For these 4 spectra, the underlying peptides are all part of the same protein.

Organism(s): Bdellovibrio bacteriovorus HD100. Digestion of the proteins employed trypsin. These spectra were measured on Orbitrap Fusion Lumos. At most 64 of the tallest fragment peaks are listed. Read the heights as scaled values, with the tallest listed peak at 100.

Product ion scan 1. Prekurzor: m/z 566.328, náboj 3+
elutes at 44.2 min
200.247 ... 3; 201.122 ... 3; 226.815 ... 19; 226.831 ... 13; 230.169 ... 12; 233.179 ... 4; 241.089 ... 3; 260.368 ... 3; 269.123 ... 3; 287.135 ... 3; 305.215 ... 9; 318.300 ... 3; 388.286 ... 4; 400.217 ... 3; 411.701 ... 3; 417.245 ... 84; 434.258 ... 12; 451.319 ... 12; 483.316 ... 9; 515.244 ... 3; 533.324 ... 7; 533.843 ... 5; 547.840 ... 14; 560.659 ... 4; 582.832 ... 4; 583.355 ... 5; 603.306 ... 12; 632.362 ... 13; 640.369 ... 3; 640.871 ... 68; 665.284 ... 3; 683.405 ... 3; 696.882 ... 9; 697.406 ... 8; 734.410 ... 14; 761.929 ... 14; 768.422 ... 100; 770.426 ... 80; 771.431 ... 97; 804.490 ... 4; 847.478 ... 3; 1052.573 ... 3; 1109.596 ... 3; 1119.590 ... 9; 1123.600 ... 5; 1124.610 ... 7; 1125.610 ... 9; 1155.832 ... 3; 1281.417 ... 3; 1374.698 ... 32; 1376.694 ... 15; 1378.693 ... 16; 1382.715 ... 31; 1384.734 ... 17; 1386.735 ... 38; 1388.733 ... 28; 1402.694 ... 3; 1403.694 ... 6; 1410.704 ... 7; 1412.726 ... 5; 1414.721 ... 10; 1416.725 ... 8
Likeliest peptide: (+304.21)-EVK(+304.21)EADLER
Match probability: 99%
Matched peaks: y3 417.245, y5 603.306, y7++ 582.832, y8++ 632.362, b1 434.258, b2 533.324, b3++ 483.316, b4++ 547.840, b5++ 583.355, b6++ 640.871, b7++ 697.406, b8++ 761.929, y2-NH3 287.135, y3-NH3 400.217, y4-NH3 515.244, prec-NH3+++ 560.659, intact tag 305.215

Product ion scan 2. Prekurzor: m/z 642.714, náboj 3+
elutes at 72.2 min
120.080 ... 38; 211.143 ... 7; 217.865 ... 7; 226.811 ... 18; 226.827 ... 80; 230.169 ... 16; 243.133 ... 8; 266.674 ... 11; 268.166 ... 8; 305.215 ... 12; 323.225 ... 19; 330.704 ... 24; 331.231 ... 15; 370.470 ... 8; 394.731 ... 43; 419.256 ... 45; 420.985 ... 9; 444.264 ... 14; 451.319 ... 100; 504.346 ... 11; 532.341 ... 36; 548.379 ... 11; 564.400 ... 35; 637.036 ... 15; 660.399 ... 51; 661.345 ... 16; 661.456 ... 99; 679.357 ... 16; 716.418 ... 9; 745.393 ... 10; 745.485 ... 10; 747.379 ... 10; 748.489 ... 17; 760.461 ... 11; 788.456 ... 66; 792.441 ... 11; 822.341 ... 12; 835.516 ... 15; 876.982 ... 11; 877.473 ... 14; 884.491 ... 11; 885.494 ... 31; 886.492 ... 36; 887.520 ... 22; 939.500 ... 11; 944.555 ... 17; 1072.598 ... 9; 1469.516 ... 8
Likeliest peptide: (+304.21)-NLQQVGFSSPLK(+304.21)
Match probability: 99%
Matched peaks: y1 451.319, y2 564.400, y3 661.456, y3++ 331.231, y4 748.489, y5 835.516, b1 419.256, b2 532.341, b3 660.399, b4 788.456, b5 887.520, b6 944.555, a2 504.346, a4 760.461, prec-NH3+++ 637.036, internal PL 211.143, imm. F 120.080, intact tag 305.215

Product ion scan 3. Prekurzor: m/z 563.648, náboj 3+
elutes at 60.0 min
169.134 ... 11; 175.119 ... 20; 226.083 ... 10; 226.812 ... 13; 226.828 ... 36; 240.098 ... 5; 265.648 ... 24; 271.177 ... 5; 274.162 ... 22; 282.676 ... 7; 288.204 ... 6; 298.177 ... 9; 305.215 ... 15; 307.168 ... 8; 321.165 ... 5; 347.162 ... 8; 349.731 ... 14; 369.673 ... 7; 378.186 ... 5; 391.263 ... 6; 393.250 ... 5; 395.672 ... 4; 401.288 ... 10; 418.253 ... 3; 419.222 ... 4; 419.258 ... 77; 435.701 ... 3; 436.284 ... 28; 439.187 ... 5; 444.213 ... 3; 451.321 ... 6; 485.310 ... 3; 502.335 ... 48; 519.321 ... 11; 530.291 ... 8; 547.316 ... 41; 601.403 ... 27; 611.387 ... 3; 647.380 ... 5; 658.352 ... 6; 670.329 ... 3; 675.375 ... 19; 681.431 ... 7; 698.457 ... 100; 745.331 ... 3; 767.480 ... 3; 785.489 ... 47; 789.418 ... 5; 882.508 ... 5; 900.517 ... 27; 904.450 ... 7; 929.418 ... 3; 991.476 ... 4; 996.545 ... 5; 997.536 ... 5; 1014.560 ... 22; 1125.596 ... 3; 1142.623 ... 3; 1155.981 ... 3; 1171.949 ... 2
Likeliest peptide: (+304.21)-NQQNDSPVTLLR
Match probability: 99%
Matched peaks: y1 175.119, y2 288.204, y3 401.288, y4 502.335, y5 601.403, y6 698.457, y6++ 349.731, y7 785.489, y7++ 393.250, y8 900.517, y9 1014.560, y10 1142.623, b1 419.258, b2 547.316, b3 675.375, b4 789.418, b5 904.450, b6 991.476, y2-NH3 271.177, y4-NH3 485.310, y6-NH3 681.431, y7-H2O 767.480, y8-H2O 882.508, y9-H2O 996.545, y9-NH3 997.536, y10-NH3 1125.596, b2-NH3 530.291, b3-NH3 658.352, a1 391.263, a2 519.321, a3 647.380, internal PVT 298.177, intact tag 305.215

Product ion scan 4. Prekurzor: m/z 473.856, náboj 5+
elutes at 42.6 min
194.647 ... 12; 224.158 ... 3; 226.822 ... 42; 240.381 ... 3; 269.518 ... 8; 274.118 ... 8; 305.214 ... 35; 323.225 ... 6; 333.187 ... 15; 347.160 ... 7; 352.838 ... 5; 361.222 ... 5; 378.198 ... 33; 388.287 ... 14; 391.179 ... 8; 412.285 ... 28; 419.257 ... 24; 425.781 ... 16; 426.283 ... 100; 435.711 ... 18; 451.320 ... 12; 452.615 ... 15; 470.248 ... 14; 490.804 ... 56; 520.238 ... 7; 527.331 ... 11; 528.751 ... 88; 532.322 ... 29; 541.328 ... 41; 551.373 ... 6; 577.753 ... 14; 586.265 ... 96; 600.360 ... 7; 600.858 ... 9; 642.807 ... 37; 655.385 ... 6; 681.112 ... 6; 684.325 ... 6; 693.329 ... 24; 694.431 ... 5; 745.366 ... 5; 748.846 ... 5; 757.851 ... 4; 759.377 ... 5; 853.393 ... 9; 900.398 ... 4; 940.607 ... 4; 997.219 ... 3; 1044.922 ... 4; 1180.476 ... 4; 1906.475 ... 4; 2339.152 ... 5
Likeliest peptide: (+304.21)-NK(+304.21)ETLDWDREHGTR
Match probability: 99%
Matched peaks: y3 333.187, y4 470.248, y6++ 378.198, y7++ 435.711, y8++ 528.751, y8+++ 352.838, y9++ 586.265, y9+++ 391.179, y10++ 642.807, y11++ 693.329, y12++ 757.851, b1 419.257, b2++ 426.283, b3++ 490.804, b4++ 541.328, b6++ 655.385, y7-NH3 853.393, y8-NH3++ 520.238, y9-NH3++ 577.753, y11-H2O++ 684.325, y12-H2O++ 748.846, b4-H2O++ 532.322, intact tag 305.214

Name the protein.
Type 2 DNA topoisomerase 6 subunit B (top6B, Q6MJB6).

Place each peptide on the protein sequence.
NLQQVGFSSPLK (16-27), NKETLDWDREHGTR (159-172), NQQNDSPVTLLR (365-376), EVKEADLER (467-475).

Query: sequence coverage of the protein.
Coverage: 47 of 589 residues, 8%.